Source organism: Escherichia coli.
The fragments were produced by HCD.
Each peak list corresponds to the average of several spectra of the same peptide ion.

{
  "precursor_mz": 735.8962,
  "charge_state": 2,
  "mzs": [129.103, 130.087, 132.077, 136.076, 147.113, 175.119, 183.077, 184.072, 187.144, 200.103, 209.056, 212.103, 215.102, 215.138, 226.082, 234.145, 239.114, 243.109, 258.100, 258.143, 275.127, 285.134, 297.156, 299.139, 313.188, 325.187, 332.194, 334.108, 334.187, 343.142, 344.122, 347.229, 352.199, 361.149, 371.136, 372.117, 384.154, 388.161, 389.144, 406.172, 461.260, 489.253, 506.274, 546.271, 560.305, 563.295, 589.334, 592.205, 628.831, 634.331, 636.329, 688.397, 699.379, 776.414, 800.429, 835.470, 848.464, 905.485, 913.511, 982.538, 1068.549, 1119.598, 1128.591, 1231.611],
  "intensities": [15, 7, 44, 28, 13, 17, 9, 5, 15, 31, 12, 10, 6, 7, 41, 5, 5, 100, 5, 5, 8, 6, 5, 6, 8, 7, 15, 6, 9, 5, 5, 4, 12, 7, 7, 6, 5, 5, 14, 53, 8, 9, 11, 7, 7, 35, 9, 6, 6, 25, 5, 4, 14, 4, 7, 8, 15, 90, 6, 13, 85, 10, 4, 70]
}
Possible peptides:
  ITHHFFVSGIGQK [90%]
Modified residues: none; Elemental formula: C69H103N19O17; Share of listed intensity explained: 17%; Protein: Prophage lipoprotein Bor homolog (borD, P77330); Position in protein: 37-49; Taxon: Escherichia coli
Fragment ions: y(1)-H2O 129.10 | y(1)-NH3 130.09 | y(1) 147.11 | a(2) 187.14 | b(2) 215.14 | y(2)-NH3 258.14 | y(3) 332.19 | b(3)-H2O 334.19 | b(3) 352.20 | a(4) 461.26 | b(4) 489.25 | y(10)++ 560.31 | y(6) 589.33 | y(11)++ 628.83 | b(5) 636.33 | y(7) 688.40 | y(8) 835.47 | y(9) 982.54 | y(10) 1119.60